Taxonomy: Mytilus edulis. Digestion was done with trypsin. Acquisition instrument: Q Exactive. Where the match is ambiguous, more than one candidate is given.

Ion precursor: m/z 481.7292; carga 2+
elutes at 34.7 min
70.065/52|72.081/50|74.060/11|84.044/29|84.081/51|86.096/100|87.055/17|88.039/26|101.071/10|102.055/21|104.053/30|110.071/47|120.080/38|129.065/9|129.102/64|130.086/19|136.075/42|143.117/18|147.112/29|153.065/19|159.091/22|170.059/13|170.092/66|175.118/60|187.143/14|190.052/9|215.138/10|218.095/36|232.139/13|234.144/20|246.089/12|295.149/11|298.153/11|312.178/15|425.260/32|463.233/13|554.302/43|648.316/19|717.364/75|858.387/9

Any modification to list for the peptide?
No, none to report.

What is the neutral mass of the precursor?
A neutral mass of 961.444 Da follows from (m/z − 1.00728) × 2.

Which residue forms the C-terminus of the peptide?
R (arginine).

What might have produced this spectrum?
NMYELHR
Reliability: firm

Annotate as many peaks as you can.
84.044 [imm E-H2O], 86.096 [imm L/I], 87.055 [a1], 102.055 [imm E], 104.053 [imm M], 110.071 [imm H], 136.075 [imm Y], 175.118 [y1], 218.095 [a2], 246.089 [b2], 295.149 [y2-NH3], 312.178 [y2], 425.260 [y3], 554.302 [y4], 717.364 [y5]

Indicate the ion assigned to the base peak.
The ion at m/z 86.096 is imm L/I, corresponding to the immonium ion of leucine or isoleucine.

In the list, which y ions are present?
y1, y2, y3, y4 and y5.

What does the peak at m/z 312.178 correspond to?
The ion observed at m/z 312.178 is y2. It represents the last 2 residues (HR), charge 1+.

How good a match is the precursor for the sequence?
Compared with the calculated m/z (481.7293), the error amounts to -0.1 ppm.